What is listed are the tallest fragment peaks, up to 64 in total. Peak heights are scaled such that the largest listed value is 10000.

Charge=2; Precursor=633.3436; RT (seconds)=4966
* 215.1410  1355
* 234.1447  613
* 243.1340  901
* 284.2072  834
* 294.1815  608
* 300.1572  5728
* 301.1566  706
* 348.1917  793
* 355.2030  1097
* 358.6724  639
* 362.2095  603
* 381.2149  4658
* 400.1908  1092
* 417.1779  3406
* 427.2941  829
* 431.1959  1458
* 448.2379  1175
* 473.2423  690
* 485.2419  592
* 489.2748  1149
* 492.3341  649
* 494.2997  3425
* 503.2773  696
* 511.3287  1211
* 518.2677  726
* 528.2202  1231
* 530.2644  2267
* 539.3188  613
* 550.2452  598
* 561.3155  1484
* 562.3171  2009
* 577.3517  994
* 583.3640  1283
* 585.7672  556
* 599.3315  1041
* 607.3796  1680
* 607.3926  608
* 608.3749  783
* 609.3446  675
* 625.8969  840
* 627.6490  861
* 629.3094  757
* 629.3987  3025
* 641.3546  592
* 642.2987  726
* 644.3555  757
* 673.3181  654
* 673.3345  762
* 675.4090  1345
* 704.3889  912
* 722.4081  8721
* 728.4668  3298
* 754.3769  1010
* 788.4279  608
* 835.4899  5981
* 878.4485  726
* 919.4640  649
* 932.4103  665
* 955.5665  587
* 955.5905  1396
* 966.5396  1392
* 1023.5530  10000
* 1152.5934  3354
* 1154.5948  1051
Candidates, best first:
#1 LEGMIDIIFSK [70%]
#2 LEGMIDILFSK [30%]
Neutral mass: 1264.673 Da
Peak annotations under the best match:
234.1447,y2
381.2149,y3
494.2997,y4
607.3796,y5
722.4081,y6
835.4899,y7
966.5396,y8
1023.5530,y9
1152.5934,y10
243.1340,b2
300.1572,b3
431.1959,b4
704.3889,y6-H2O
503.2773,y9-H2O 2+
754.3769,b7-H2O
215.1410,a2
348.1917,int. IFS
417.1779,int. GMID
473.2423,int. MIDI
Further peaks fit a co-eluting peptide: TPLNLVLILDR [z=2] - b5 539.3188, y5 629.3987, y6 728.4668, y8 955.5905

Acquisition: The sample derives from Adineta vaga. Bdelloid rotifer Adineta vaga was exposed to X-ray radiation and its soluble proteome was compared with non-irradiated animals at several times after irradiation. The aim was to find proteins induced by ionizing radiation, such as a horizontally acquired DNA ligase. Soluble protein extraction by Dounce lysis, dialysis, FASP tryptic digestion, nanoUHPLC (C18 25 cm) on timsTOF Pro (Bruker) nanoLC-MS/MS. Experimental condition: material: whole animal soluble protein extract. For digestion, trypsin was used. Recorded on timsTOF Pro.